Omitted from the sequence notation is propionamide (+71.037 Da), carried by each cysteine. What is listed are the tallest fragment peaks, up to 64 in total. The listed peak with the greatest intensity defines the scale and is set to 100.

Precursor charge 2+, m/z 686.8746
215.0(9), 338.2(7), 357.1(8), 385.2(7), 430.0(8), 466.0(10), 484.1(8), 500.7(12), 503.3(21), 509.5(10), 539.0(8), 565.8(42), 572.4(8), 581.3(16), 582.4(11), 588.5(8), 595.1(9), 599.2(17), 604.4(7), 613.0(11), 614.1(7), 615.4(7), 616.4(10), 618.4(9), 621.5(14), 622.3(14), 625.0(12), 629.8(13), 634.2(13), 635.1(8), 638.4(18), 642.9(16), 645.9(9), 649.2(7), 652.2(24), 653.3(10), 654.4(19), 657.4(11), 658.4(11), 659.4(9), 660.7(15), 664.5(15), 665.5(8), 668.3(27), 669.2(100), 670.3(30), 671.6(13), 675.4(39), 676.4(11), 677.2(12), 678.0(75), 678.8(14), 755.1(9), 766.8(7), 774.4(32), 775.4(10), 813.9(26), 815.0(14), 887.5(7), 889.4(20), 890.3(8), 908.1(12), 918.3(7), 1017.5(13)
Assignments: 503.3 is y4+, 618.4 is y5+, 675.4 is y6+, 774.4 is y7+, 889.4 is y8+, 1017.5 is y9+, 565.8 is y10++, 622.3 is y11++, 484.1 is b4+, 599.2 is b5+, 581.3 is b5-H2O+, 678.0 is precursor-H2O++, 676.4 is y6+ isotope, 775.4 is y7+ isotope, 890.3 is y8+ isotope
Best match: ELLQDVGDVTKR
Confidence: near certain
Molecular formula: C58H101N17O21
Cleavages seen: 8 of 11
Source protein: Tripartite motif-containing protein 6 (Trim6, Q8BGE7)
Protein's organism: Mus musculus
Measured neutral mass: 1371.735 Da
Order taken from the database: V9-R12

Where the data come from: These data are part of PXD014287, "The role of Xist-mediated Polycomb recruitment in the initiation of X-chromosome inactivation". Sample origin: Mus musculus. Experimental condition: strain: male embryonic stem cells, Xist-TetOP; material: differentiating embryonic stem cells; treatment: doxycycline (Xist induction); dose: 1.5 µg/ml; time: day 3 of differentiation; medium: LIF withdrawal differentiation medium (DMEM, 10% FBS); extract: Xist ChIRP pull-down, SDS-PAGE separated. Peptides were generated by digestion with trypsin. Note that the instrument was LTQ Orbitrap Velos. The fragment scans are low resolution (about ±0.5 m/z).